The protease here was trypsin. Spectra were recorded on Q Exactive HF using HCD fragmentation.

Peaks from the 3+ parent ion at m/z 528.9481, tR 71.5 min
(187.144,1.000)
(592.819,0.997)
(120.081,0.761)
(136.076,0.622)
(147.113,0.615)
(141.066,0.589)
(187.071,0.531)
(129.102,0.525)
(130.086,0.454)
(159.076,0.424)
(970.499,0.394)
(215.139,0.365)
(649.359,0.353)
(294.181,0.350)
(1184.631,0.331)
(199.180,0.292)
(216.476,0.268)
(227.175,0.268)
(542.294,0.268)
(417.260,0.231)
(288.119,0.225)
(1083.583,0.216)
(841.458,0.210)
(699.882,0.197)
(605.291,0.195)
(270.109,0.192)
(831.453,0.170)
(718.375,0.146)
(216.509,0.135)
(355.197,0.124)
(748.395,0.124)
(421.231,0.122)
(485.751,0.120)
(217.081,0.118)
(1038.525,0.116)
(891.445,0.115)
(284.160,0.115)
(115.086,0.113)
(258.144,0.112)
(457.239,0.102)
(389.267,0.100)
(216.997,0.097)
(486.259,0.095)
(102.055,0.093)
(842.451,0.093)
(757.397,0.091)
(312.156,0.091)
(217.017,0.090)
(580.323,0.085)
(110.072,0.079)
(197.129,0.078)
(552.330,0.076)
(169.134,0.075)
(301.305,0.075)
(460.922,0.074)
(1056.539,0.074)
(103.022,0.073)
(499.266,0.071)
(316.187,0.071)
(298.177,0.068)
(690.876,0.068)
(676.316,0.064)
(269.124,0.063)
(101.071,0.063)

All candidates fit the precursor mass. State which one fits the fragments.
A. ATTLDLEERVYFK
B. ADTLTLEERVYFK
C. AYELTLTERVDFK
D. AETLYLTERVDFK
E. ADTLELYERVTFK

B; ADTLTLEERVYFK. Matched b and y ions: 10 for A, 16 for B, 3 for C, 3 for D and 9 for E.

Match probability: 0.99
Peaks accounted for: 102.055 imm E | 120.081 imm F | 129.102 y1-H2O | 130.086 y1-NH3 | 136.076 imm Y | 147.113 y1 | 159.076 a2 | 187.071 b2 | 187.144 int. TL-CO | 197.129 int. TL-H2O | 215.139 int. TL | 217.081 int. DT | 270.109 b3-H2O | 288.119 b3 | 294.181 y2 | 298.177 int. TLT-H2O | 316.187 int. TLT | 421.231 y6^2 | 457.239 y3 | 485.751 y7^2 | 542.294 y8^2 | 592.819 y9^2 | 649.359 y10^2 | 690.876 y11-H2O^2 | 699.882 y11^2 | 748.395 y12-H2O^2 | 757.397 y12^2 | 841.458 y6 | 970.499 y7 | 1083.583 y8 | 1184.631 y9